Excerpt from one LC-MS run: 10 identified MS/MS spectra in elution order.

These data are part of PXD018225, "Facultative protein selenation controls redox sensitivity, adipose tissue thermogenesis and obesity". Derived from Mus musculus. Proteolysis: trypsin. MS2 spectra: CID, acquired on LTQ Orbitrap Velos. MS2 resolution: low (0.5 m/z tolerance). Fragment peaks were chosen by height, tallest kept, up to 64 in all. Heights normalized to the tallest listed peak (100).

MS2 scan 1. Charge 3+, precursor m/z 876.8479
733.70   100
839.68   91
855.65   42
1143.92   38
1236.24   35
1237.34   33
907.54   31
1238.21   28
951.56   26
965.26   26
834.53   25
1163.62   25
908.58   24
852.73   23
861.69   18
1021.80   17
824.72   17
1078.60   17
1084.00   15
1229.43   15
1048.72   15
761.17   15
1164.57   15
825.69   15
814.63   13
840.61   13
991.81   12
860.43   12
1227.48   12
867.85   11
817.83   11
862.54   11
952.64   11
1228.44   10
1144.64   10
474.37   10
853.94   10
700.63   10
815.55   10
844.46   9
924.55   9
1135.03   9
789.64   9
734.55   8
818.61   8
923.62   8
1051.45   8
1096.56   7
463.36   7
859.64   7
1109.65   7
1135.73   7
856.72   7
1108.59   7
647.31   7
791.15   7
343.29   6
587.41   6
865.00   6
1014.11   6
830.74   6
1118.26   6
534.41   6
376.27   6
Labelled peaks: 343.29: b1, 376.27: y1, 463.36: y2, 474.37: b2, 534.41: y3, 587.41: b3, 647.31: y4, 733.70: y10 2+, 761.17: b9 2+, 789.64: b10 2+, 791.15: y11 2+, 814.63: b5, 817.83: b11 2+, 839.68: y12 2+, 852.73: b12-H2O 2+, 861.69: b12 2+, 907.54: y6, 923.62: a6, 951.56: b6, 952.64: b6 isotope, 965.26: y14 2+, 991.81: b14 2+, 1021.80: y15 2+, 1048.72: b7, 1078.60: y16 2+, 1084.00: b16 2+, 1108.59: y9, 1118.26: b17-H2O 2+, 1143.92: y17 2+, 1163.62: b8, 1164.57: b8 isotope
Ranked matches:
- (+229.16)-IMILNHPDK(+229.16)GGSPYLASK(+229.16) [0.99]

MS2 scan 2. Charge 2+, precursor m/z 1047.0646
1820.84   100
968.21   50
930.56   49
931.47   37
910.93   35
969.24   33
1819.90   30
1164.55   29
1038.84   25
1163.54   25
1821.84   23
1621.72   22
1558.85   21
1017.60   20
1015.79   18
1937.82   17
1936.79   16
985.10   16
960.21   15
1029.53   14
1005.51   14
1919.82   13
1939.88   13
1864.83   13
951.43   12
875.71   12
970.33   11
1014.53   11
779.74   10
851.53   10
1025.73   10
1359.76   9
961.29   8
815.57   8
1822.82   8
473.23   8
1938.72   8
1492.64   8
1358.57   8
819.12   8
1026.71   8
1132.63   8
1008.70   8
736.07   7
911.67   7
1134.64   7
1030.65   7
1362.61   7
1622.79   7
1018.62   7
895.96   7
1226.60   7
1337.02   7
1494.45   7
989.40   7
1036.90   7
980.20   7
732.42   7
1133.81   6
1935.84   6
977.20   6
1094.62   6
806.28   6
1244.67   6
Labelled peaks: 815.57: b2, 910.93: b11 2+, 930.56: b3, 931.47: b3 isotope, 951.43: y8, 960.21: b12 2+, 1029.53: b4, 1030.65: b4 isotope, 1038.84: precursor-NH3 2+, 1163.54: y10, 1226.60: b6-NH3, 1819.90: b11
Ranked matches:
- (+229.16)-C(+125.05)K(+229.16)DVLTGQEFDVR [0.99]

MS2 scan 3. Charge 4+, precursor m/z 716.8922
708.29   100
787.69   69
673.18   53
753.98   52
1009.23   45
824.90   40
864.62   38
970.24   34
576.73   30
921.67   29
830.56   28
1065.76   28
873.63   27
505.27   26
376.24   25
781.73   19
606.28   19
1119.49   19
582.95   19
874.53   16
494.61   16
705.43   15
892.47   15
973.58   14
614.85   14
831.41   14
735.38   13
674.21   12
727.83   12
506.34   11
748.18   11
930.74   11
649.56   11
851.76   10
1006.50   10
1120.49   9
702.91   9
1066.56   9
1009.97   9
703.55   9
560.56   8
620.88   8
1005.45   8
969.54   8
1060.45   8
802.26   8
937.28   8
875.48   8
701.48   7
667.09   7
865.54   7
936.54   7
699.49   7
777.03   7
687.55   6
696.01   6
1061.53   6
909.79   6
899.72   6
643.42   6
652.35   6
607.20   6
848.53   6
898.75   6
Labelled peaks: 376.24: y1, 505.27: y2, 506.34: y2 isotope, 606.28: y3, 607.20: y3 isotope, 620.88: y12 3+, 673.18: b9 2+, 735.38: y4, 824.90: y10 2+, 848.53: y5, 851.76: b10 2+, 864.62: y11-H2O 2+, 873.63: y11 2+, 892.47: b5, 930.74: y12 2+, 973.58: b12 2+, 1005.45: b6, 1009.23: b13 2+, 1065.76: b14 2+, 1119.49: b7, 1120.49: b7 isotope
Ranked matches:
- (+229.16)-AC(+125.05)YLSINPQK(+229.16)DEALETEK(+229.16) [0.99]

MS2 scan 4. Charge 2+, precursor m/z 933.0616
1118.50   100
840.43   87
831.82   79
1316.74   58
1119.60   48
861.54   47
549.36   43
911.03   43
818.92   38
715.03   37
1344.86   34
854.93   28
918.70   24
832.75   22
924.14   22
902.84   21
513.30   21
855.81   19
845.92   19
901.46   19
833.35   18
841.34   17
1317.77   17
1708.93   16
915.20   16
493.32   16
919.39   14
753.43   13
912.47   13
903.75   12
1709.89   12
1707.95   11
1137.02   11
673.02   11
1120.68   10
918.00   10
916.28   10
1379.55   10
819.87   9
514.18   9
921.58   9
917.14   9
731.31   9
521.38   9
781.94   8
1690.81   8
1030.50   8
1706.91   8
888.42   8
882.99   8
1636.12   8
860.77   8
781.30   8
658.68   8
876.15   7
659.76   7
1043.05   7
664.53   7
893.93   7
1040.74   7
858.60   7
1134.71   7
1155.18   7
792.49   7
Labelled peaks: 493.32: a3, 521.38: b3, 549.36: y4, 673.02: y9 2+, 731.31: b5, 924.14: precursor-H2O 2+, 1134.71: y7, 1316.74: b8, 1317.77: b8 isotope, 1344.86: y9, 1690.81: b11
Ranked matches:
- (+229.16)-SGFPLLK(+229.16)DFVQR [0.99]

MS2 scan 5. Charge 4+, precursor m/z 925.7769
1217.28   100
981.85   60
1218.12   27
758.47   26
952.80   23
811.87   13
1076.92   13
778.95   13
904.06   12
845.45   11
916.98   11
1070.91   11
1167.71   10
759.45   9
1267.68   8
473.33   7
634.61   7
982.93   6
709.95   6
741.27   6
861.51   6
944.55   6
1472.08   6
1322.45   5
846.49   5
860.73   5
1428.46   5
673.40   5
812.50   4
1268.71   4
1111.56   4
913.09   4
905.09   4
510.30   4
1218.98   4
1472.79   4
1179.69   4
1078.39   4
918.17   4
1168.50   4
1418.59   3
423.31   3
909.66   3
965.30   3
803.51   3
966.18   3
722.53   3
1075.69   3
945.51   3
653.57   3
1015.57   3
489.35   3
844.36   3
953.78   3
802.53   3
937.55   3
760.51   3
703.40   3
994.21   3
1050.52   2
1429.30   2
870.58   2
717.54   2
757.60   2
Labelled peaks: 423.31: y6 2+, 473.33: y2, 758.47: y5, 759.45: y5 isotope, 845.45: y6, 846.49: y6 isotope, 944.55: y7, 945.51: y7 isotope, 981.85: b24 3+, 994.21: b15 2+, 1075.69: b16 2+, 1167.71: b18 2+, 1217.28: b19 2+, 1267.68: y10, 1268.71: y10 isotope, 1322.45: b21 2+, 1418.59: b11, 1428.46: b23 2+
Ranked matches:
- (+229.16)-SVSEINSDDELPGK(+229.16)GYALVPIIVSPSTPK(+229.16) [0.90]

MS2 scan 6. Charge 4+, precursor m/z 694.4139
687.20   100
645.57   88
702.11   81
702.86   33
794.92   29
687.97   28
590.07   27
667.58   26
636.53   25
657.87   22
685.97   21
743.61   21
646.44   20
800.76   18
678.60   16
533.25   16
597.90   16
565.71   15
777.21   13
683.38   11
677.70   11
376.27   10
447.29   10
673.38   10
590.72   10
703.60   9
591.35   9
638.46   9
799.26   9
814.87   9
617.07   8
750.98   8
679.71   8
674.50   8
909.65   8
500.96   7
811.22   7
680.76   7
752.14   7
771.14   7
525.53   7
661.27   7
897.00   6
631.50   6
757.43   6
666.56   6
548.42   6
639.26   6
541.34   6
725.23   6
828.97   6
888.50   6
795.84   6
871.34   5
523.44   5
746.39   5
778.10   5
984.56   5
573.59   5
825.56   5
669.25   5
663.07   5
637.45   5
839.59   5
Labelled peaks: 376.27: y1, 447.29: y2, 548.42: y3, 590.07: y9 2+, 617.07: b9 2+, 638.46: y10 2+, 645.57: b10 2+, 687.20: y11 2+, 702.11: b11 2+, 743.61: y12 2+, 799.26: b13 2+, 888.50: b5, 984.56: y7
Ranked matches:
- (+229.16)-LRELFGTVSGIPPPPPPELTAK(+229.16) [0.99]

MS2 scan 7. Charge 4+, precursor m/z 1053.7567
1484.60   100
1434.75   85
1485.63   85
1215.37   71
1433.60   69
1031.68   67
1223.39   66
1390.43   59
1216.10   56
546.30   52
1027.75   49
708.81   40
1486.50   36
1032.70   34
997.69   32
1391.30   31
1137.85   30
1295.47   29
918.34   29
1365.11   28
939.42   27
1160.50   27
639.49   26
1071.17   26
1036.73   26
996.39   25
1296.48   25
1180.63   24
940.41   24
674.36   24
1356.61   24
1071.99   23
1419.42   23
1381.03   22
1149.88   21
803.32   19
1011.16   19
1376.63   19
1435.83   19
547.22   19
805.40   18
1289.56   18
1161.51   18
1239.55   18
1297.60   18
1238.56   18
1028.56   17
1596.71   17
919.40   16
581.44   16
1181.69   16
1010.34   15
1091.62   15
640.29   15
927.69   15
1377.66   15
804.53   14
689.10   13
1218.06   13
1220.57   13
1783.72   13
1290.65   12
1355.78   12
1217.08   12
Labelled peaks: 546.30: y6, 547.22: y6 isotope, 674.36: y7 or b4-NH3, 803.32: y8, 805.40: b5, 918.34: b6, 919.40: b6 isotope, 1031.68: b7, 1032.70: b7 isotope, 1149.88: b19 2+, 1160.50: b8, 1161.51: b8 isotope, 1215.37: b20 2+, 1289.56: b9, 1355.78: b23-H2O 2+, 1365.11: b23 2+, 1376.63: b10, 1377.66: b10 isotope, 1433.60: b11, 1484.60: y15, 1485.63: y15 isotope, 1783.72: y18
Ranked matches:
- (+229.16)-LYQGNLLEESGPPPESMPEMPTTPPAESSIEQPGSQSA [0.90]

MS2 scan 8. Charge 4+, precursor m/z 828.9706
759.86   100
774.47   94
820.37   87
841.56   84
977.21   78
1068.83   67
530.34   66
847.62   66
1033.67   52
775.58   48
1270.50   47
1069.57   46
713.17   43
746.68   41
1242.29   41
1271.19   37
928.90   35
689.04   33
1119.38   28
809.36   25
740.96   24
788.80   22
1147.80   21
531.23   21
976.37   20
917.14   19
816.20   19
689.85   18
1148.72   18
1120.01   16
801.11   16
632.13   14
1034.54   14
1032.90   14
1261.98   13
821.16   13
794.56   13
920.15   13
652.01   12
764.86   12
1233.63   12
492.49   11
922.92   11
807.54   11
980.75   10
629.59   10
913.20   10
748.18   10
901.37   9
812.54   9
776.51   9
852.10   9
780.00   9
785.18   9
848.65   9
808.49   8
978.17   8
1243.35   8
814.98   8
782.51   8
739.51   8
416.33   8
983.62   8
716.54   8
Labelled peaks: 530.34: y3, 531.23: y3 isotope, 774.47: y5, 775.58: y5 isotope, 794.56: y14 2+, 812.54: b5-H2O, 920.15: b15 2+, 1068.83: b18 2+, 1119.38: b19 2+, 1147.80: b20 2+, 1242.29: y23 2+, 1270.50: b23 2+
Ranked matches:
- (+229.16)-M(+15.99)VLLQGGEALPFSHLILATGSTGPFPGK(+229.16) [0.90]

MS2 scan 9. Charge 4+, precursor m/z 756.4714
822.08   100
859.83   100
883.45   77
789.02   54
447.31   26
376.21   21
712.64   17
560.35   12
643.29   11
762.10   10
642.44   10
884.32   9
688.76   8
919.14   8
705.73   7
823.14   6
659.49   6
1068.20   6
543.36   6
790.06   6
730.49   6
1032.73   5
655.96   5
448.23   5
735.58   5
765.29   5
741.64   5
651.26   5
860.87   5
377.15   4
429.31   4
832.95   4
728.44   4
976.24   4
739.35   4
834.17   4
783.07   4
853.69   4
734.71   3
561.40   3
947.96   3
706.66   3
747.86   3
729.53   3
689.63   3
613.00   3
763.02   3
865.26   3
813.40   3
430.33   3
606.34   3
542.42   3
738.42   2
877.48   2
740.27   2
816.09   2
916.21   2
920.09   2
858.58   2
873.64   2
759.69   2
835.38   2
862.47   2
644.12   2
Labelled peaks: 376.21: y1, 377.15: y1 isotope, 429.31: y2-H2O, 447.31: y2, 448.23: y2 isotope, 542.42: y3-H2O, 543.36: y3-NH3, 560.35: y3, 561.40: y3 isotope, 642.44: y4-NH3, 659.49: y4, 730.49: y5, 762.10: b10 2+, 919.14: b14 2+, 1068.20: b18 2+
Ranked matches:
- (+229.16)-VPEK(+229.16)LDAVVIGSGIGGLASAAVLAK(+229.16) [0.99]

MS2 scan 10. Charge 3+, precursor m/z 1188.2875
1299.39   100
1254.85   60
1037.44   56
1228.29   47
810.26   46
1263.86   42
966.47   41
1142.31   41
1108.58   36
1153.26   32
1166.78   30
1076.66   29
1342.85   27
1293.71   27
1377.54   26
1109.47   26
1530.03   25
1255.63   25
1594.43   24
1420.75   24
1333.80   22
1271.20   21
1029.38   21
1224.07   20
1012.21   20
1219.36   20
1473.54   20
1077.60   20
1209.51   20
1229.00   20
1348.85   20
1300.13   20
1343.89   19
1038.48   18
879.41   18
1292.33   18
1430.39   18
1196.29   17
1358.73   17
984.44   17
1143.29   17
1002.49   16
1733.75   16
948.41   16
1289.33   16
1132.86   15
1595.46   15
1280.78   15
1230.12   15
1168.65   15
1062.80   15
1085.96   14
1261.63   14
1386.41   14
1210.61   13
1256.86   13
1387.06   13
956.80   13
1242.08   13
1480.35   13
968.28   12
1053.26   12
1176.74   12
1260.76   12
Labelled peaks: 810.26: b9 2+, 879.41: y6, 948.41: y7-H2O or b11 2+, 966.47: y7, 1012.21: b12 2+, 1037.44: y8, 1038.48: y8 isotope, 1076.66: b13 2+, 1108.58: y9, 1109.47: y9 isotope, 1142.31: b14 2+, 1168.65: b15-H2O 2+, 1209.51: y10, 1210.61: y10 isotope, 1228.29: b16 2+, 1254.85: b17-H2O 2+, 1263.86: b17 2+, 1280.78: y11, 1299.39: b18 2+, 1333.80: b19-H2O 2+, 1342.85: b19 2+, 1386.41: b20 2+, 1473.54: b22 2+, 1530.03: b23 2+
Ranked matches:
- (+229.16)-EK(+229.16)LC(+125.05)YVALDFEQEMATAASSSSLEK(+229.16) [0.99]